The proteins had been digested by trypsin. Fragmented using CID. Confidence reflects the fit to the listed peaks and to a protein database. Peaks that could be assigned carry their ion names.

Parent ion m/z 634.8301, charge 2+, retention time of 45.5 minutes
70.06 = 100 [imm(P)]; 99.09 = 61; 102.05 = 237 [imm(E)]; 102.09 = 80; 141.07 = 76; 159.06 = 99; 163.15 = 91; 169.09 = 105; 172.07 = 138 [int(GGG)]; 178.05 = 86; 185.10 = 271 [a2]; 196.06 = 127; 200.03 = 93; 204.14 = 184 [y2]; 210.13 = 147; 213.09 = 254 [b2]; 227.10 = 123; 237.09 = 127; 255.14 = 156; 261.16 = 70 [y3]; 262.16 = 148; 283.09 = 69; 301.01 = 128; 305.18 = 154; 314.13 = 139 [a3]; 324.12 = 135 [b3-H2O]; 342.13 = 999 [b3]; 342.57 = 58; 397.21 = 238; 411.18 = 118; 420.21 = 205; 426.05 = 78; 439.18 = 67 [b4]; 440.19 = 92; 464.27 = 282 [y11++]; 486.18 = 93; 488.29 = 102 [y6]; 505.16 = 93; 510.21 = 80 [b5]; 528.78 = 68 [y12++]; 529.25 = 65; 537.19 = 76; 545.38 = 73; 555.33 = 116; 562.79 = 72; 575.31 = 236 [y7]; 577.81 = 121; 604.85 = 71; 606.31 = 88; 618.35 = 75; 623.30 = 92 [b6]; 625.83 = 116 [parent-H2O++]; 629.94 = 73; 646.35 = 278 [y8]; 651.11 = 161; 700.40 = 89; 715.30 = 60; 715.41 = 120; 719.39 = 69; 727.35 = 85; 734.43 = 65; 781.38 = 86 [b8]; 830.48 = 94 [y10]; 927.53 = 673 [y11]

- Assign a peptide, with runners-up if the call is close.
  DPEPALASGLGGGK (very strong)

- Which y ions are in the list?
  y2, y3, y6, y7, y8, y10, y11 and y12.

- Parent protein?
  Uncharacterized protein (HFX_5081, I3R9K6), residues 86 to 99 (not unique: other genes encoding it, 1).

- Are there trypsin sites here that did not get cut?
  Zero.